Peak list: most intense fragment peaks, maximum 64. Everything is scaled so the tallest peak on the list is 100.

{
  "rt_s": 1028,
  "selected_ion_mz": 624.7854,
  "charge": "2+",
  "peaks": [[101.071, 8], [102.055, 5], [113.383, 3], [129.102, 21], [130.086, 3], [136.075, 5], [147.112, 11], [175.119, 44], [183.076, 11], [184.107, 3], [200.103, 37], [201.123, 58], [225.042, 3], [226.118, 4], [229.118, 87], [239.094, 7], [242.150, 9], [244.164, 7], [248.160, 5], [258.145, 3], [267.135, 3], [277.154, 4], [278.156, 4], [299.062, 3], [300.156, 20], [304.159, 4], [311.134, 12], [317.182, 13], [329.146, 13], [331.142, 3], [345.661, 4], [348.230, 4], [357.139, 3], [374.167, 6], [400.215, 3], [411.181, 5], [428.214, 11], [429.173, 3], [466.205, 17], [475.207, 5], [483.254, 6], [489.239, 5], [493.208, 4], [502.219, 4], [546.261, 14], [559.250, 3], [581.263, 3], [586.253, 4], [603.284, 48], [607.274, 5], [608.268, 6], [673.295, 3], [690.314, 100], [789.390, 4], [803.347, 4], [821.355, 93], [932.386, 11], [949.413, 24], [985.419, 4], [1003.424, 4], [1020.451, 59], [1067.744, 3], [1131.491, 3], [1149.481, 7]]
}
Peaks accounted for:
101.071: immonium Q
102.055: immonium E
175.119: y1+
200.103: int AQ
201.123: a2+
229.118: b2+
300.156: b3+
304.159: y2+
311.134: int EAQ-H2O
329.146: int EAQ
331.142: int AQM
345.661: y7++
400.215: a4+
411.181: y8++
428.214: b4+
466.205: y9-H2O++
475.207: y9++
489.239: y4+
502.219: y10-NH3++
546.261: y5+
559.250: b5+
586.253: y6-NH3+
603.284: y6+
690.314: y7+
803.347: y8-H2O+
821.355: y8+
932.386: y9-NH3+
949.413: y9+
1003.424: y10-NH3+
1020.451: y10+
1131.491: y11-H2O+
Proposed peptide: VEAQMSGGGQER
Posterior probability: 0.99
Modified residues: none
Elemental formula: C48H81N17O20S
Precursor mass error: -0.2 ppm
Intensity explained: 80%
Backbone bonds with an ion: 9 of 11
Stretches of unproven order: V1-E2, G9-Q10

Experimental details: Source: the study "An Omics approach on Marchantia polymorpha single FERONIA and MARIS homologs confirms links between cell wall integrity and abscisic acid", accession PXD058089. The sample derives from Marchantia polymorpha. The sample: run type: fraction series; material: thallus with rhizoids; pooled conditions: Tak-1, Tak-2, Mpfer-1, Mpmri-1; extract: strong cation exchange fractionation; fraction: SCX fraction 5. Protease: trypsin. Fragmentation by HCD; spectra measured on Q Exactive Plus.